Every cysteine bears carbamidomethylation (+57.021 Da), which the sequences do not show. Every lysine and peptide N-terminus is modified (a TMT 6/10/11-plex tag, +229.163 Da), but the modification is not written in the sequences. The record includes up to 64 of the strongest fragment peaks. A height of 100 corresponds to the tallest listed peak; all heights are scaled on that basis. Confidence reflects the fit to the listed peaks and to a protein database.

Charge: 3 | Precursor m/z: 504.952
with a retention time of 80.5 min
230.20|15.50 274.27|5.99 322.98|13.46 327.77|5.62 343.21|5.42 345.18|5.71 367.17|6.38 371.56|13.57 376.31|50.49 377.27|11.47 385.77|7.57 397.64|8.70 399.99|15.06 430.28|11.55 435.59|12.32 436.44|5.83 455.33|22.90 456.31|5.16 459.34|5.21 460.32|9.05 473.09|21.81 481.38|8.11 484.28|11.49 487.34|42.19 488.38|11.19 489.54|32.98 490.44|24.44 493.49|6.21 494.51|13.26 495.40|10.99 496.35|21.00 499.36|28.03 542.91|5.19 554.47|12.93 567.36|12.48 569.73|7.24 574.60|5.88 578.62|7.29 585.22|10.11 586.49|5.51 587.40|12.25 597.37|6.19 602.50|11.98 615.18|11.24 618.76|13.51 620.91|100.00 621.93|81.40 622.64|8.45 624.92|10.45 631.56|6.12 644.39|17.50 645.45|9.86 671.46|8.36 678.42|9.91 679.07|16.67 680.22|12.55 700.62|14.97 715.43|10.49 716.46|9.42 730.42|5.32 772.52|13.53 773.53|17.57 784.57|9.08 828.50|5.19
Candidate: DWLAGPHMK (99%)
Modifications: only the fixed ones
Chemical formula: C64[13C]8H111N15[15N]2O16S
Calculated mass: 1511.8324 Da
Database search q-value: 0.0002
Protein: Ankyrin repeat domain-containing protein 11 (ANKRD11, Q6UB99)
Protein's organism: Homo sapiens
Observed mass: 1511.834 Da
Order not shown by the fragments: W2-A4, P6-M8
Ions assigned: 345.18 b_1; 371.56 y_4++; 376.31 y_1; 377.27 y_1 isotope; 399.99 y_5++; 435.59 y_6++ or b_6++; 585.22 y_8++; 644.39 y_3 or b_3; 715.43 b_4; 772.52 b_5

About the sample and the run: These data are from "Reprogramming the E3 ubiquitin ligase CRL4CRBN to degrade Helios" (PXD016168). Sample: Homo sapiens. Experimental condition: run type: fraction series; strain: Jurkat; material: cells; health: T-cell acute lymphoblastic leukemia cell line; time: 4 hours; tmt channels: vehicle (DMSO) x3, ALV1 1 µM, ALV2 1 µM; fraction: 16. Proteins were subjected to digestion with trypsin. The mass spectrometer used was Orbitrap Fusion Lumos, with CID as the fragmentation method. Expect fragment mass errors of up to 0.5 m/z.